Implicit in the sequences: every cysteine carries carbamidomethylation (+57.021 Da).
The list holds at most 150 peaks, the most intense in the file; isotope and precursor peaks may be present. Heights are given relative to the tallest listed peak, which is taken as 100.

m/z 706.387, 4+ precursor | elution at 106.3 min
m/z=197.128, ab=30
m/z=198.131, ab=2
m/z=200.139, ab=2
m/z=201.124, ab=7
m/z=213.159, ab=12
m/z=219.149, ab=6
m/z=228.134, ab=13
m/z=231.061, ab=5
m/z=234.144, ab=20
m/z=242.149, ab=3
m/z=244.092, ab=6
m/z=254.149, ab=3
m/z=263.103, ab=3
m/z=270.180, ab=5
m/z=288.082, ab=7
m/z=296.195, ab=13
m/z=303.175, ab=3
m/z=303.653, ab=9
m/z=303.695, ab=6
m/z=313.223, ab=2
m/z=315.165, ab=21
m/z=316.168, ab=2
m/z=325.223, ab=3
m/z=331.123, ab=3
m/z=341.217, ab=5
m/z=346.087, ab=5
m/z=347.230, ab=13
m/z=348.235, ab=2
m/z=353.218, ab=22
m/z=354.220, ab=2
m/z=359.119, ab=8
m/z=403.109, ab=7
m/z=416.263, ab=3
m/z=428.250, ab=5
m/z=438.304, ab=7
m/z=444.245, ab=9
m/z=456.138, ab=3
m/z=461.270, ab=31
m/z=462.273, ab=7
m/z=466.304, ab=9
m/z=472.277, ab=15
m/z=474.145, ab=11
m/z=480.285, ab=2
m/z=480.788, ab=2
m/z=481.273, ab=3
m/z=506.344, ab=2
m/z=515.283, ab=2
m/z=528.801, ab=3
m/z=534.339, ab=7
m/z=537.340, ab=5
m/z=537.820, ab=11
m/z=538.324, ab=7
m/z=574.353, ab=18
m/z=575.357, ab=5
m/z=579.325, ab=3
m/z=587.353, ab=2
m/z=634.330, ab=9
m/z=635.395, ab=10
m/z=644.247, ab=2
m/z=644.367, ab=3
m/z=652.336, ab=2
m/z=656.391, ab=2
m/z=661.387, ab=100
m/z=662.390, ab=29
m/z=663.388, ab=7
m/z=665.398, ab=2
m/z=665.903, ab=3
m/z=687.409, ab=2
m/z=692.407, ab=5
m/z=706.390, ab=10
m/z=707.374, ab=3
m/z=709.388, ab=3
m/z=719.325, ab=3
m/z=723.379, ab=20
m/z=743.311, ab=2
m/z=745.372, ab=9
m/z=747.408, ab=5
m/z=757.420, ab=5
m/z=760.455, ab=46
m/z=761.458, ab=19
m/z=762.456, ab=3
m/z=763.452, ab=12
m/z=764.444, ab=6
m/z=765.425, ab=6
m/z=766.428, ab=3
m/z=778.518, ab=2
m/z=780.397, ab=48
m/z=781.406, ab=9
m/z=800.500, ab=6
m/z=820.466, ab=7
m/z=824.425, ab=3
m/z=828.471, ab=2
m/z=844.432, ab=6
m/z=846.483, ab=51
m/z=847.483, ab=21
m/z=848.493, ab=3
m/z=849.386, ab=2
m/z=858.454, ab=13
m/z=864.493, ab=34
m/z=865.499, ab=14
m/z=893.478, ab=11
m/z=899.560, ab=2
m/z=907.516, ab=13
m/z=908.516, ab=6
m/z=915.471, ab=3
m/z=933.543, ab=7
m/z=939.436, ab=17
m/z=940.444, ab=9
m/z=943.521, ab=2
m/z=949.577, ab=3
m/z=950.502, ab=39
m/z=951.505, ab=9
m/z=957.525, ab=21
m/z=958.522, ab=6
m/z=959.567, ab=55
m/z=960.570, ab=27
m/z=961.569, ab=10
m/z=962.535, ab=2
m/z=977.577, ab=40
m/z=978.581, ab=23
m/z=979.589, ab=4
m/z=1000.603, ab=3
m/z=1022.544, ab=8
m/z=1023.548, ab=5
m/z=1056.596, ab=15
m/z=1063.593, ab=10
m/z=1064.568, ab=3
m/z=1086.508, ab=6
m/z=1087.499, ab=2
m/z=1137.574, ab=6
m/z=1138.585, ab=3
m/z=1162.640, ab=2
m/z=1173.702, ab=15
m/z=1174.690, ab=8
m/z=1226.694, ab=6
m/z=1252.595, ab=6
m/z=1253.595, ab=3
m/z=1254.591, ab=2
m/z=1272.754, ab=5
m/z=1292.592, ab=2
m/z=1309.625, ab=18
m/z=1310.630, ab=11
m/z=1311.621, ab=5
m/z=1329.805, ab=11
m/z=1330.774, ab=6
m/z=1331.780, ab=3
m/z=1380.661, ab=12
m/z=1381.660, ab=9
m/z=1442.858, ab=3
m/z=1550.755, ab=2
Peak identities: y6 661.387, b10-H2O 959.567, b9-H2O 846.483, y7 760.455, b10 977.577, b9 864.493, y4 461.270, int(PV) 197.128, y6 13C 662.390, b10-H2O 13C 960.570, b10 13C 978.581, int(PVVG) 353.218, b9-H2O 13C 847.483, int(SIN) 315.165, y2 234.144, y7 13C 761.458, y12 1309.625, y5 574.353, b12 1173.702, b9 13C 865.499, int(PVV) 296.195, y8 907.516, y3 347.230, int(IN) 228.134, b8 763.452, b2 213.159, y13 1380.661, b14 1329.805, b11²⁺ 537.820, y12 13C 1310.630, precursor⁴⁺ 706.390, b10-H2O 13C2 961.569, b6 635.395, int(PVVGI) 466.304, y13 13C 1381.660, y4-NH3 444.245, y9 1022.544, int(AGDD) 359.119, b5 534.339, int(GDDD) 403.109, int(GDD) 288.082, b11²⁺ 13C 538.324, y4 13C 462.273, y6 13C2 663.388, int(SI) 201.124, int(AGD) 244.092, y8 13C 908.516, y11 1252.595, y10 1137.574, b13 1272.754, y5 13C 575.357, int(PVVGIA) 537.340, y9 13C 1023.548, b7 692.407, int(DDD) 346.087, int(SINL) 428.250, int(DD) 231.061, int(VGI) 270.180, int(INL) 341.217, b10 13C2 979.589, b15 1442.858, int(GIA) 242.149, b14²⁺ 13C 665.903, y11 13C 1253.595, a10 949.577, y7 13C2 762.456, y6-NH3 644.367, int(DF) 263.103, b9-H2O 13C2 848.493, y10 13C 1138.585, b10-H2O²⁺ 480.285, b10-H2O²⁺ 13C 480.788, y11 13C2 1254.591, b14²⁺ 665.398, int(PVVG) 13C 354.220, int(PV) 13C 198.131, y15 1550.755, y12-NH3 1292.592, int(IN-CO) 200.139, a5 506.344, y3 13C 348.235, int(SIN) 13C 316.168, b14-H2O²⁺ 656.391, b12²⁺ 587.353
Candidate peptides:
#1 IVLAHTGATIPVVGIAGDDDFVSINLSK	99%
Mods: none
Matched intensity: 69%
Cleavages seen: 23 of 27
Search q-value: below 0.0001
Source protein: Aspartokinase (akh, Q8DSM8)
Protein positions: 287-314
Organism: Streptococcus mutans
Precursor neutral mass: 2821.519 Da
Residues whose order the peaks leave open: I1-V2, L3-H5, S27-K28
Probably co-isolated: IKSDSDVLVVIGIGGSYLGAR, charge 3, m/z 707.06; its peaks: y3 303.175, y4 416.263, y5 579.325, y7 723.379, b7 745.372, y8 780.397, b8 858.454, y9 893.478, y10 950.502, b9 957.525, b10 1056.596, y11 1063.593, b12 1226.694

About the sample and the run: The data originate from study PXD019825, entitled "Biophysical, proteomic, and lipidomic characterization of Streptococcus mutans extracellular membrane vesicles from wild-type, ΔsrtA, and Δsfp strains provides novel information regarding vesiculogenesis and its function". The sample was obtained from Streptococcus mutans serotype C. Recorded for this sample: material: cytoplasmic membrane; medium: Terleckyj defined medium; genotype: wild type. Proteolysis was carried out with trypsin. Mass spectrometer: Q Exactive HF.